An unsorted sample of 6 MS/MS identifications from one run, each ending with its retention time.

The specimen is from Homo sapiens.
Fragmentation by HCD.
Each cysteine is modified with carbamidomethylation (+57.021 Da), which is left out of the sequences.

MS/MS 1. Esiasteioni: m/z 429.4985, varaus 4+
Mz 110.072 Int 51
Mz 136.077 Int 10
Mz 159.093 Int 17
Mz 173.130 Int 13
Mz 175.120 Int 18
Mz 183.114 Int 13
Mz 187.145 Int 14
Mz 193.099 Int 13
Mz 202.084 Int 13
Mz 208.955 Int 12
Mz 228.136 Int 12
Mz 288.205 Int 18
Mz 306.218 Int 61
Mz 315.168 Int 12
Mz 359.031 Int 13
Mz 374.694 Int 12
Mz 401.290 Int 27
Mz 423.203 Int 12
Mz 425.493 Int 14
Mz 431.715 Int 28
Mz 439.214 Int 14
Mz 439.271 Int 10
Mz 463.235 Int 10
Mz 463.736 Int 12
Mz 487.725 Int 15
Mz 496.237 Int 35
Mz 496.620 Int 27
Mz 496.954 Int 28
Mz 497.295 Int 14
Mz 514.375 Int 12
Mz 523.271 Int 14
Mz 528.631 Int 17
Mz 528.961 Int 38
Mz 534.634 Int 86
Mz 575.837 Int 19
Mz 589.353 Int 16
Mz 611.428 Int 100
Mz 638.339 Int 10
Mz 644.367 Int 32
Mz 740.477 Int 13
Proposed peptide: INSIHSSVHEPLLIR (prob. 99%)
Matched peaks: immonium H (110.072), y1 (175.120), int NS (202.084), b2 (228.136), y2 (288.205), y5^2+ (306.218), b3 (315.168), y3 (401.290), y7^2+ (439.271), int VHEP (463.235), y13^3+ (496.620), y13^3+ isotope (496.954), y4 (514.375), y14^3+ (534.634), y10^2+ (575.837), y5 (611.428), y11^2+ (644.367), y6 (740.477)
Recorded at 37.5 min

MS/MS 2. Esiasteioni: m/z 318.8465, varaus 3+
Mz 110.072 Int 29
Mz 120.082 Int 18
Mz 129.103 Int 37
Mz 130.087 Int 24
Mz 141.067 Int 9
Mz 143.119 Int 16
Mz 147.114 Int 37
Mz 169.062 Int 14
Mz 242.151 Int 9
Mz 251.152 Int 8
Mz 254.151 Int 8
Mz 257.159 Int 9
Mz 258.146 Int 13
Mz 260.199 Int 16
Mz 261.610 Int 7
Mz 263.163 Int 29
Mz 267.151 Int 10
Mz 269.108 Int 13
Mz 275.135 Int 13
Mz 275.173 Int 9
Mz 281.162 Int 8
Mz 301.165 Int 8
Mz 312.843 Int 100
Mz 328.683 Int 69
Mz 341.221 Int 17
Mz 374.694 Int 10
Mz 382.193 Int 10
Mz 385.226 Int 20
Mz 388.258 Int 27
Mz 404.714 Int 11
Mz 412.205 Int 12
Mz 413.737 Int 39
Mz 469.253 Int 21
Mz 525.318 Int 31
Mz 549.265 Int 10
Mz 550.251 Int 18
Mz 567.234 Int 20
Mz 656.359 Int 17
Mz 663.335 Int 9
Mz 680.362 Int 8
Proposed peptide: QGLMHLQK (prob. 99%)
Matched peaks: immonium H (110.072), y1-H2O (129.103), y1-NH3 (130.087), y1 (147.114), b2-NH3 (169.062), int LQ (242.151), int HL (251.152), y2-NH3 (258.146), y4^2+ (263.163), int MH (269.108), b5-H2O^2+ (275.135), y2 (275.173), b3-H2O (281.162), precursor-H2O^3+ (312.843), y5^2+ (328.683), int LMH (382.193), y6^2+ (385.226), y3 (388.258), b7^2+ (404.714), b4-H2O (412.205), y7^2+ (413.737), y4 (525.318), b5-H2O (549.265), b5-NH3 (550.251), y5 (656.359), b6-NH3 (663.335), b6 (680.362)
Recorded at 27.6 min

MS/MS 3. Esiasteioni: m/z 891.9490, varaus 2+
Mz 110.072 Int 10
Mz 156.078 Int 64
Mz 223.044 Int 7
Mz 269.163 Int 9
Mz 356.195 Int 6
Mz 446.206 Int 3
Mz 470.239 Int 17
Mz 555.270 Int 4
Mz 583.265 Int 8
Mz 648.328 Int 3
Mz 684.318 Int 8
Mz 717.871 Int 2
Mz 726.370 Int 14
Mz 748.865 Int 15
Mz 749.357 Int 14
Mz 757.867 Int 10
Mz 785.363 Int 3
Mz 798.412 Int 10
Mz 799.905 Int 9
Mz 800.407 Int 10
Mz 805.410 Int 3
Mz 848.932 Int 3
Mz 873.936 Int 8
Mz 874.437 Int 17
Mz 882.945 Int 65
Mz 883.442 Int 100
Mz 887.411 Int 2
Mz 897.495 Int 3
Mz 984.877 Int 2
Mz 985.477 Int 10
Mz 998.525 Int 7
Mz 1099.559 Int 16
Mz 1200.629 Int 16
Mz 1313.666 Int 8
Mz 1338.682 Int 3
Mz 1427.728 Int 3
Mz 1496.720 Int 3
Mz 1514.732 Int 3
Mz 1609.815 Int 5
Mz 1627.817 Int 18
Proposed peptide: SPFNHTTTVNTINSIH (prob. 99%)
Matched peaks: immonium H (110.072), y1 (156.078), y2 (269.163), y3 (356.195), b4 (446.206), y4 (470.239), a5 (555.270), b5 (583.265), b12-H2O^2+ (648.328), b6 (684.318), y13^2+ (726.370), b14-H2O^2+ (748.865), b14-NH3^2+ (749.357), b14^2+ (757.867), b7 (785.363), y7 (798.412), y14^2+ (799.905), y14^2+ isotope (800.407), b15-H2O^2+ (805.410), precursor-H2O^2+ (882.945), precursor-NH3^2+ (883.442), b9 (985.477), y9 (998.525), y11 (1200.629), b12 (1313.666), b14-H2O (1496.720), b14 (1514.732), b15-H2O (1609.815), b15 (1627.817)
Recorded at 36.5 min

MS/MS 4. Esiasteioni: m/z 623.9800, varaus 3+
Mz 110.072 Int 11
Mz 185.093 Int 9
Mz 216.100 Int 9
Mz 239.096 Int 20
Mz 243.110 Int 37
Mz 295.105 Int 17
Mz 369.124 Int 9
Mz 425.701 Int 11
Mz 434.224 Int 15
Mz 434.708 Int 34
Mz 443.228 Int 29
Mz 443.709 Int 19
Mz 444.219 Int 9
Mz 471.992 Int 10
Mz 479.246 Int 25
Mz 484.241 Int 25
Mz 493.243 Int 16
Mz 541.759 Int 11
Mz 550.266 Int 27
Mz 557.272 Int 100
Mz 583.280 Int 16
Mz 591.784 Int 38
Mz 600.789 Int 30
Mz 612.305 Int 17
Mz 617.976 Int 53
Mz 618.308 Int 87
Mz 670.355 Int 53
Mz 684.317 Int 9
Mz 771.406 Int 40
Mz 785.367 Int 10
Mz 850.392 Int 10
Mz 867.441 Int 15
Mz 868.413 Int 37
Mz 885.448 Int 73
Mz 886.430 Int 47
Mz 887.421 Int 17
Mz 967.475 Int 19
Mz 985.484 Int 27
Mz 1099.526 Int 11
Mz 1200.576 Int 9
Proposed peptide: SPFNHTTTVNTINSIHS (prob. 99%)
Matched peaks: immonium H (110.072), b2 (185.093), int NT (216.100), y2 (243.110), y8-H2O^2+ (434.224), b8-H2O^2+ (434.708), y4 (443.228), b8^2+ (443.709), b9-H2O^2+ (484.241), b9^2+ (493.243), b10-NH3^2+ (541.759), b10^2+ (550.266), y5 (557.272), b11-H2O^2+ (591.784), b11^2+ (600.789), precursor-H2O^3+ (617.976), precursor-NH3^3+ (618.308), y6 (670.355), b6 (684.317), y7 (771.406), b7 (785.367), y8-H2O (867.441), y8 (885.448), b9-H2O (967.475), b9 (985.484), b10 (1099.526), b11 (1200.576)
Recorded at 36.6 min

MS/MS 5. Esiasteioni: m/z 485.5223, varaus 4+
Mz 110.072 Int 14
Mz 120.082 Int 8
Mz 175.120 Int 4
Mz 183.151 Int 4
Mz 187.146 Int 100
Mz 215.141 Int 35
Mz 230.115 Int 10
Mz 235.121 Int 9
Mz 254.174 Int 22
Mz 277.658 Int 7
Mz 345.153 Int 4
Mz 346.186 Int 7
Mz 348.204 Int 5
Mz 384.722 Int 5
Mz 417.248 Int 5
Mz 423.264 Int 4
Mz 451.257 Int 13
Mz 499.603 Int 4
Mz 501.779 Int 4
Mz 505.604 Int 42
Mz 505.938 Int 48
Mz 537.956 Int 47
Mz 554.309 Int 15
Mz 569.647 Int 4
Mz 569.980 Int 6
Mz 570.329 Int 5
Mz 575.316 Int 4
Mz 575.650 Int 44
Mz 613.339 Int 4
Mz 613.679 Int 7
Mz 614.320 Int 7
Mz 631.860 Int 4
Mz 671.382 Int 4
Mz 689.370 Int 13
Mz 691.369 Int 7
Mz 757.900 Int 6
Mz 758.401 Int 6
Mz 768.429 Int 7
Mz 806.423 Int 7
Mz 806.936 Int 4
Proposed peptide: TLLPHDLFTPLHHLER (prob. 99%)
Matched peaks: immonium H (110.072), immonium F (120.082), y1 (175.120), a2 (187.146), b2 (215.141), int PH (235.121), y4^2+ (277.658), y5^2+ (346.186), int LPH (348.204), y3 (417.248), y7^2+ (451.257), y8^2+ (501.779), y12^3+ (505.604), y12^3+ isotope (505.938), y13^3+ (537.956), y4 (554.309), y9^2+ (575.316), y14^3+ (575.650), y15^3+ (613.339), y15^3+ isotope (613.679), y10^2+ (631.860), y11^2+ (689.370), y5 (691.369), y12^2+ (757.900), y12^2+ isotope (758.401), y13^2+ (806.423)
Recorded at 49.5 min

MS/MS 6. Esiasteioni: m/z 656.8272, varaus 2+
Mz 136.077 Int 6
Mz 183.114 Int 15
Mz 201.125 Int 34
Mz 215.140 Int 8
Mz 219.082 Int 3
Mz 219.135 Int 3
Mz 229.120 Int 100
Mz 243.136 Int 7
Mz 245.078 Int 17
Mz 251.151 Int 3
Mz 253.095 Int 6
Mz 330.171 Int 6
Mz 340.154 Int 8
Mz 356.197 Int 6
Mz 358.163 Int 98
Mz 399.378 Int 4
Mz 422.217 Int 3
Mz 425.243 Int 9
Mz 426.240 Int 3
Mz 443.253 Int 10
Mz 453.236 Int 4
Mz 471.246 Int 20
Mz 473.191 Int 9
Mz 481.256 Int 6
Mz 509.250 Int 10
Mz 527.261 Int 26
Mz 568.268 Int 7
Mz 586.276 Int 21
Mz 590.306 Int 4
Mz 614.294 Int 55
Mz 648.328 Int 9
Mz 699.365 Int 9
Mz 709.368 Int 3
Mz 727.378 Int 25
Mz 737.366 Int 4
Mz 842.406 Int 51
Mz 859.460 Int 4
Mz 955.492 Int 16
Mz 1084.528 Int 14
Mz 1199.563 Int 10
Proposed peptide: LDELDLSGNHLS (prob. 99%)
Matched peaks: a2 (201.125), int EL-CO (215.140), y2 (219.135), b2 (229.120), int EL (243.136), int DE (245.078), int HL (251.151), a3 (330.171), b3-H2O (340.154), y3 (356.197), b3 (358.163), int GNHL (422.217), a4 (443.253), b4-H2O (453.236), b4 (471.246), int DELD (473.191), y5-H2O (509.250), y5 (527.261), b5-H2O (568.268), b5 (586.276), y6 (614.294), b6 (699.365), y7-H2O (709.368), y7 (727.378), y8 (842.406), y9 (955.492), y10 (1084.528), y11 (1199.563)
Recorded at 40.6 min